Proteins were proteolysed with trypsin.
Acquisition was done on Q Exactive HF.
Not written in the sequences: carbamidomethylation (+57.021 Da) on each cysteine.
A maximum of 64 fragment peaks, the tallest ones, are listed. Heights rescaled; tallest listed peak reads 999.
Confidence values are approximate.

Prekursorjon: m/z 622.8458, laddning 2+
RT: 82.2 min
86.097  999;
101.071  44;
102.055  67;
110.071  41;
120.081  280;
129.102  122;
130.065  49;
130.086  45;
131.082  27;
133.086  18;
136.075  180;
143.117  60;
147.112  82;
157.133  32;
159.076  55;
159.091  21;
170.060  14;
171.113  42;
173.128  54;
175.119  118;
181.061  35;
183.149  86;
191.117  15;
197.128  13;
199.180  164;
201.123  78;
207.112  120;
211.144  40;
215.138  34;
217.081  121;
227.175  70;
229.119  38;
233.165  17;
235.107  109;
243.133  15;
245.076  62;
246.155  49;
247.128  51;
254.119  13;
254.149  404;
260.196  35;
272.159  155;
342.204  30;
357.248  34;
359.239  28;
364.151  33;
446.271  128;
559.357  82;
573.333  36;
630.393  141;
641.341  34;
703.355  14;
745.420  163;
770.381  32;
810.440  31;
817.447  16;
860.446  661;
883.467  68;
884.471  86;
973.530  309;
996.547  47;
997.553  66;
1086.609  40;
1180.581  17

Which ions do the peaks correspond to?
175.119 (y1 +R) | 246.155 (y2 +A) | 359.239 (y3 +I) | 446.271 (y4 +S) | 559.357 (y5 +L) | 630.393 (y6 +A) | 745.420 (y7 +D) | 860.446 (y8 +D) | 973.530 (y9 +I) | 1086.609 (y10 +L) | 159.076 (b2 +AS) | 272.159 (b3 +L) | 254.149 (b3-H2O) | 131.082 (a2) | 173.128 (int(SL-CO)) | 199.180 (int(LI-CO)) | 201.123 (int(SL)) | 227.175 (int(LI)) | 229.119 (int(ID)) | 342.204 (int(LID)) | 86.097 (L/I immonium)

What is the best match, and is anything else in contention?
ASLIDDALSIAR - 99%

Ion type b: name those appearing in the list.
b2 and b3.

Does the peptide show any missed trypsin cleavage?
No missed cleavages.

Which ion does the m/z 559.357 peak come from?
The peak at m/z 559.357 is the ion y5, which here means the last 5 residues (LSIAR), charge 1+.